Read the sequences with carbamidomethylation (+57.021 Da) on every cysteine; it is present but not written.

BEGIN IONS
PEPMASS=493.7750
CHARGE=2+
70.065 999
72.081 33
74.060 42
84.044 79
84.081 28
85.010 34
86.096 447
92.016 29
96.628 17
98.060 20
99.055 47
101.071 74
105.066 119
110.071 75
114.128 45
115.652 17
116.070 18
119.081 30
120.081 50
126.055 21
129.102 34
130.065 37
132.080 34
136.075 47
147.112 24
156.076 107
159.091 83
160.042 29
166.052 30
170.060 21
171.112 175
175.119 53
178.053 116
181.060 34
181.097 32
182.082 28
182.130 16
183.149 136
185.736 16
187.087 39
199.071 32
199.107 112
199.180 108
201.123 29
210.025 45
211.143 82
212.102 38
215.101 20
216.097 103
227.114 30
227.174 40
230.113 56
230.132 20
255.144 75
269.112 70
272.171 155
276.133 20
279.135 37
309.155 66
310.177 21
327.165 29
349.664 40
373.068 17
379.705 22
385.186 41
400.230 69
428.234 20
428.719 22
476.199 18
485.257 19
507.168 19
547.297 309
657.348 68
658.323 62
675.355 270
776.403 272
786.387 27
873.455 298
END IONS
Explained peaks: 175.119 = y1; 272.171 = y2; 400.230 = y3; 547.297 = y4; 675.355 = y5; 776.403 = y6; 873.455 = y7; 211.143 = b2; 255.144 = y2-NH3; 658.323 = y5-NH3; 428.719 = y7-NH3^2+; 183.149 = a2; 485.257 = precursor-NH3^2+; 171.112 = int PT-CO; 181.097 = int PT-H2O; 199.107 = int PT; 212.102 = int TQ-H2O; 230.113 = int TQ; 276.133 = int QF; 309.155 = int PTQ-H2O; 327.165 = int PTQ; 70.065 = imm(P); 74.060 = imm(T); 84.044 = imm(Q-NH3); 86.096 = imm(L/I); 101.071 = imm(Q); 120.081 = imm(F)
Putative IDs:
  LPTQFQPR (confidence 99%)
PTMs: none; Chemical formula: C45H71N13O12; Theoretical neutral mass: 985.5345 Da; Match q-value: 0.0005; Protein: Acrosomal protein KIAA1210 (Kiaa1210, E9Q0C6); Residues: 867-874; Neutral mass: 985.535 Da

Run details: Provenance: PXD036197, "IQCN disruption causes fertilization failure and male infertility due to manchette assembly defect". Source species: Mus musculus. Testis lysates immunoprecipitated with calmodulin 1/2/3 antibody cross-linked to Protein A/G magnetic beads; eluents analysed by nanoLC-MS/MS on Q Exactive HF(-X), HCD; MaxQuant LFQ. Experimental condition: strain: C57BL/6J; material: testis; time: 8 weeks of age; extract: calmodulin immunoprecipitation eluate. Proteins were digested with trypsin. Instrument | Q Exactive HF. Fragments with a clear isotope pattern were recalculated as singly charged ions.